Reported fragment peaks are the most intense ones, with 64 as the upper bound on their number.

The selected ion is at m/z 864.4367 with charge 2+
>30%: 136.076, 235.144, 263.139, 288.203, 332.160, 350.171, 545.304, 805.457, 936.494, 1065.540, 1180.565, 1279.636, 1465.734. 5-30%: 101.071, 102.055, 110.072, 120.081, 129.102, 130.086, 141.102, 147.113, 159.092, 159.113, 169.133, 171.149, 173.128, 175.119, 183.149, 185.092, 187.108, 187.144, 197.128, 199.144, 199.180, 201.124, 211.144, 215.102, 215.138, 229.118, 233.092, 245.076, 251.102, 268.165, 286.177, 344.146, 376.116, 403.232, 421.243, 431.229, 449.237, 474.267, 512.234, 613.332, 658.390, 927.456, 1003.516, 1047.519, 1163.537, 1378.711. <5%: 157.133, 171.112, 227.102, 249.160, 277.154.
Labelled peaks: 175.119 is y1 +R | 288.203 is y2 +I | 474.267 is y4 +GE | 545.304 is y5 +A | 658.390 is y6 +L | 805.457 is y7 +F | 403.232 is y7²⁺ | 936.494 is y8 +M | 1065.540 is y9 +E | 1180.565 is y10 +D | 1279.636 is y11 +V | 1378.711 is y12 +V | 1465.734 is y13 +S | 263.139 is b2 +VY | 350.171 is b3 +S | 449.237 is b4 +V | 1047.519 is y9-H2O | 1163.537 is y10-NH3 | 332.160 is b3-H2O | 431.229 is b4-H2O | 235.144 is a2 | 421.243 is a4 | 159.113 is SV-CO internal | 171.149 is VV-CO internal | 187.108 is SV internal | 199.144 is VV internal | 215.102 is VD internal | 233.092 is YS-H2O internal | 245.076 is DE internal | 251.102 is YS internal | 268.165 is SVV-H2O internal | 286.177 is SVV internal | 344.146 is VDE internal | 376.116 is DEM internal | 102.055 is E immonium | 120.081 is F immonium | 136.076 is Y immonium
Assignment: VYSVVDEMFLAGEIR - 0.99
Monoisotopic mass: 1726.8600 Da; Precursor mass error: -0.7 ppm; Share of listed intensity explained: 83%; Backbone bonds with an ion: 12 of 14; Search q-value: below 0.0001; Taxon: Drosophila melanogaster; Observed mass: 1726.859 Da; Stretches of unproven order: V1-Y2, G12-E13

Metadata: Sample: Drosophila melanogaster. Enzyme used for proteolysis: trypsin. The fragmentation method was HCD, and the measurements were made on Q Exactive.